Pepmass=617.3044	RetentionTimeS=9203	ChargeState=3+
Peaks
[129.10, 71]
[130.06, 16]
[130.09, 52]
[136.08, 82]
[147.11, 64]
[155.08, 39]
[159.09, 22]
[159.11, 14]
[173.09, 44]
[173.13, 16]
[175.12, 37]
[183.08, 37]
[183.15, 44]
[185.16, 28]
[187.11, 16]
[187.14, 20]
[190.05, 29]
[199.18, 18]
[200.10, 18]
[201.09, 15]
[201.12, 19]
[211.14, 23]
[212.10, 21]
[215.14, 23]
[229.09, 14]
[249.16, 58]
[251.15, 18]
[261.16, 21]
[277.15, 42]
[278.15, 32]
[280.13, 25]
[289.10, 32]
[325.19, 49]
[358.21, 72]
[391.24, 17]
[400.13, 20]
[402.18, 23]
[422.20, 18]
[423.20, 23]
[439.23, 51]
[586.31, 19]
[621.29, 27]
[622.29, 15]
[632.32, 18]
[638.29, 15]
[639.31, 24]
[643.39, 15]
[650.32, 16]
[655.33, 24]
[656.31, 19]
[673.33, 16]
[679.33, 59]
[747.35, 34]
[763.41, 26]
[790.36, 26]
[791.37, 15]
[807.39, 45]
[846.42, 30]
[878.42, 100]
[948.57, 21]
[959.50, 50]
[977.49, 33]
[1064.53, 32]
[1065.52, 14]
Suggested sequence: EAPLNNFSVAQC(cam)QLMK 0.99
Mods: carbamidomethylation on C12
Molecular formula: C79H128N22O25S2
Calculated mass: 1848.8862 Da
Precursor mass error: +2.8 ppm
Bonds covered: 10 of 15
Identified fragments: y1-H2O (129.10); y1-NH3 (130.09); y1 (147.11); a2 (173.09); b2-H2O (183.08); b2 (201.09); y2 (278.15); b3-H2O (280.13); int(PLN) (325.19); y3 (391.24); int(C(cam)QL) (402.18); int(PLNN) (439.23); b6-H2O (621.29); b6-NH3 (622.29); b6 (639.31); int(PLNNFS) (673.33); y5 (679.33); y6-NH3 (790.36); y6 (807.39); y7 (878.42); y8 (977.49); y9 (1064.53)

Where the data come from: Sample from Homo sapiens. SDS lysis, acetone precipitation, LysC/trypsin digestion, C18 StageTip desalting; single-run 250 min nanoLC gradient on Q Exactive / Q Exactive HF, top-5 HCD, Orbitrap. Sample conditions: material: cell line; strain: COV318. Proteins were digested with trypsin. Peptide fragmentation: HCD.